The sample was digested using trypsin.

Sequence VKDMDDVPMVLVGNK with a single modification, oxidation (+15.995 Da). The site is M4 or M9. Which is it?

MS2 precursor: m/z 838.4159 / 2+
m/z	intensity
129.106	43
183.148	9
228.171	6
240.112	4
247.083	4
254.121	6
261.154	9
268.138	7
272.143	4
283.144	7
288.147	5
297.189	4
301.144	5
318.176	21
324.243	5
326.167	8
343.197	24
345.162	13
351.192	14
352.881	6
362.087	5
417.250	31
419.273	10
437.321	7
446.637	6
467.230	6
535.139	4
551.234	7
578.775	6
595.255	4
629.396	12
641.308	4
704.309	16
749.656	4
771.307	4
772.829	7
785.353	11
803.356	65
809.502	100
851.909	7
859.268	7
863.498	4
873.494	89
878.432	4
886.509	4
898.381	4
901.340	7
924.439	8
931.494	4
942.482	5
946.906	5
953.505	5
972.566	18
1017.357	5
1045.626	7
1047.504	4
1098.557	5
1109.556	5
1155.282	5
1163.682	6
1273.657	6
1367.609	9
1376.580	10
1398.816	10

Position of the modification: M9. Written out: VKDMDDVPM(ox)VLVGNK. Putting the modification on M9 matches b7 at 803.356, y8 at 873.494 and y9 at 972.566; putting it on M4 does not.

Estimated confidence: near certain, 98%
Annotated peaks: b2 at 228.17; y2 at 261.15; y3-NH3 at 301.14; y3 at 318.18; b3-NH3 at 326.17; b3 at 343.20; y4 at 417.25; y6 at 629.40; b6 at 704.31; b7-H2O at 785.35; b7 at 803.36; y8 at 873.49; y9 at 972.57